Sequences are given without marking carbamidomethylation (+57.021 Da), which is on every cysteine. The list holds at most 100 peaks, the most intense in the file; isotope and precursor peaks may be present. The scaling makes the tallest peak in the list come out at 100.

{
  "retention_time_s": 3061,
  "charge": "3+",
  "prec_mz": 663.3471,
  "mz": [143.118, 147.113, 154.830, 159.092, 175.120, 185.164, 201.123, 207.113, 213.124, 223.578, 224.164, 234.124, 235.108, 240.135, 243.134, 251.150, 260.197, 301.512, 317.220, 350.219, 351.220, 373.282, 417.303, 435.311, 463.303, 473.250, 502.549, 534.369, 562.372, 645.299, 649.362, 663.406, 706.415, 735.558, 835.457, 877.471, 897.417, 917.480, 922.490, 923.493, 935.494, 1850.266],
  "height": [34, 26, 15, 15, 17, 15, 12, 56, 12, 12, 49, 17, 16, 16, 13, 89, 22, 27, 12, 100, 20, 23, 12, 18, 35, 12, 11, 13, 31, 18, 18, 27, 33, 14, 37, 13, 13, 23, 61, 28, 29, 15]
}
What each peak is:
147.113,y1
260.197,y2
373.282,y3
706.415,y6
835.457,y7
922.490,y8
251.150,b2
350.219,b3
463.303,b4
562.372,b5
935.494,b9
917.480,b9-H2O
435.311,a4
351.220,b3 isotope
923.493,y8 isotope
Best hit: LHVIVGDSNMSETTMLLK [very high]
Modified residues: none; Chemical formula: C85H146N22O28S2; Calculated mass: 1987.0118 Da; Precursor mass error: +3.8 ppm; Explained intensity: 53%; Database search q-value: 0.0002; Source protein: Pup--protein ligase (pafA, A0ABY6I4L8); Neutral mass: 1987.019 Da; Order not shown by the fragments: L1-H2, G6-N9, T13-M15

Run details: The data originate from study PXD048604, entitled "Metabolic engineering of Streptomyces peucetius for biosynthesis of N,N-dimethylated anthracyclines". The specimen is from Streptomyces peucetius subsp. caesius. Protease for the digest: trypsin. Measured on Q Exactive HF (HCD).